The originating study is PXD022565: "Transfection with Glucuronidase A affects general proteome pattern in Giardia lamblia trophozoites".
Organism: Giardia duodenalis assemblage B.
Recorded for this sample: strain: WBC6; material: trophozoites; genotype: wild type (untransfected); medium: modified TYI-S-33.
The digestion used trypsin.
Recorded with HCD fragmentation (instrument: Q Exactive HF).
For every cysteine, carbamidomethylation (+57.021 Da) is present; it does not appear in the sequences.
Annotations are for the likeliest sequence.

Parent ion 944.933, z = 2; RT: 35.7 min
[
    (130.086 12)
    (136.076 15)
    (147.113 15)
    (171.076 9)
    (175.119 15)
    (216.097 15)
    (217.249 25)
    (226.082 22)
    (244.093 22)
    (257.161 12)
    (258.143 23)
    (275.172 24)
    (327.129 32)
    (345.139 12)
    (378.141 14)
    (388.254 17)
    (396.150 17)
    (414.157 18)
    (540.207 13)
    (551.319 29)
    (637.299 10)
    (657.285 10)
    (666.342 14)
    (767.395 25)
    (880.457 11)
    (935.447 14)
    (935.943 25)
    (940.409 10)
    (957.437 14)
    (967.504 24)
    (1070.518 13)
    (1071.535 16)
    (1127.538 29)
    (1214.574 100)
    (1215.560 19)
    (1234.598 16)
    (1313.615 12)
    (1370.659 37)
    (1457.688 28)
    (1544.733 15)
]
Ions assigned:
147.113  y1
275.172  y2
388.254  y3
551.319  y4
666.342  y5
767.395  y6
967.504  y8
1127.538  y9
1214.574  y10
1313.615  y11
1370.659  y12
1457.688  y13
1544.733  y14
244.093  b2
345.139  b3
130.086  y1-NH3
257.161  y2-H2O
258.143  y2-NH3
226.082  b2-H2O
327.129  b3-H2O
414.157  b4-H2O
657.285  b7-H2O
216.097  a2
935.943  parent-H2O²⁺
136.076  Y immonium
Best match: ENTSSGVSCSLTDYIQK
Match confidence: confident, 99%
Also possible: -
Elemental formula: C77H125N21O32S; Share of listed intensity explained: 73%; Bond coverage: 14 of 16; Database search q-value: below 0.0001; Precursor neutral mass: 1887.851 Da; Residues whose order the peaks leave open: E1-N2, S10-L11